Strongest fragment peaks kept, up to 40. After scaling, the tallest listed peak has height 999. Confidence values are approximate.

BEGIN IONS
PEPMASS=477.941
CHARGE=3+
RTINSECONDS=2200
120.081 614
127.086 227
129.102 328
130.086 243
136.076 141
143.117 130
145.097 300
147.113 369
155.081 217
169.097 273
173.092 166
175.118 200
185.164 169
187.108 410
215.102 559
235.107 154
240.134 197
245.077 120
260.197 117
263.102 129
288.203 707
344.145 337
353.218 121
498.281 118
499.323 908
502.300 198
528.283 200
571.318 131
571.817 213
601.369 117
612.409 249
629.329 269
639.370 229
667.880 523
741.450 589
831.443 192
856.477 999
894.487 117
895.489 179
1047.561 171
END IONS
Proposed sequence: PGPRPPGTAVVDLR [good, 90%]
PTMs: none
Intensity explained: 22%
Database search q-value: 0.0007
Organism: Mus musculus
Specificity: one end was not made by the enzyme
Order not fixed by the main ion series: P3-A9, V11-D12
Peak assignments:
mz,ion
175.118,y1
288.203,y2
502.300,y4
601.369,y5
639.370,y12++
667.880,y13++
155.081,b2
831.443,b9
127.086,a2

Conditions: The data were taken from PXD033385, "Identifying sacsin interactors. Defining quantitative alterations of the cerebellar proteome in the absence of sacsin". Organisms in this study: Homo sapiens and Mus musculus. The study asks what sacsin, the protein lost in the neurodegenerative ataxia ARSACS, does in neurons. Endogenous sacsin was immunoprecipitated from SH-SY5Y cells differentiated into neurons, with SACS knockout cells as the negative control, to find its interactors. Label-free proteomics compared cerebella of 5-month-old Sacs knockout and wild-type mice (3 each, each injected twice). Conditions of this sample: strain: C57BL/6; material: cerebellum; genotype: Sacs knockout; extract: whole tissue lysate (8 M urea); method: Orbitrap Exploris 480. Protease for the digest: trypsin. Peptides were fragmented with HCD.